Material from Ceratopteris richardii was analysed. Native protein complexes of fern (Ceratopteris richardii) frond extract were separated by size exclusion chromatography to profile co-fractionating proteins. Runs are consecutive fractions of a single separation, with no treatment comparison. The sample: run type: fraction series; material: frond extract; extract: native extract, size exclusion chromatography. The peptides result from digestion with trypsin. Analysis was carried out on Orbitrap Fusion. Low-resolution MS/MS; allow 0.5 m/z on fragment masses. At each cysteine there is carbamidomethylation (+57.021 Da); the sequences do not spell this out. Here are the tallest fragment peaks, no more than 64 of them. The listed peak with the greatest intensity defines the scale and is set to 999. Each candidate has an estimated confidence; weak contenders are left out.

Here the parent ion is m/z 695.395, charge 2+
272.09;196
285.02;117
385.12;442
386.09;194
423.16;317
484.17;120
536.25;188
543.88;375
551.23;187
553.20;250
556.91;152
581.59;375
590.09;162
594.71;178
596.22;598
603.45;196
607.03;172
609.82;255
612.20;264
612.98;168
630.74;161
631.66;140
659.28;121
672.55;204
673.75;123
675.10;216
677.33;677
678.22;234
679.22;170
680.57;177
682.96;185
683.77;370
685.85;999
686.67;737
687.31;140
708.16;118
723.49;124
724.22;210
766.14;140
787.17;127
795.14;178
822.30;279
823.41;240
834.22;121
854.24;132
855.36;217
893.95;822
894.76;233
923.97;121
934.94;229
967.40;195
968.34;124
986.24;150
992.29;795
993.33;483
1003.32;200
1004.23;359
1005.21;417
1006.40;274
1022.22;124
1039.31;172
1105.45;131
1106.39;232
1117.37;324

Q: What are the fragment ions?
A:
y3: 423.16
y4: 536.25
y6: 708.16
y7: 822.30
y9: 992.29
y10: 1105.45
y10²⁺: 553.20
y11²⁺: 609.82
b3: 285.02
b9: 854.24
b10: 967.40
b6-NH3: 551.23
b10 M+1: 968.34
y9 M+1: 993.33

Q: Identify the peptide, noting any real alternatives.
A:
  GNLIGINTAIFTR | 0.99

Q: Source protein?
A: PDZ domain-containing protein (KP509_31G033300, A0A8T2QWZ3), residues 300 to 312.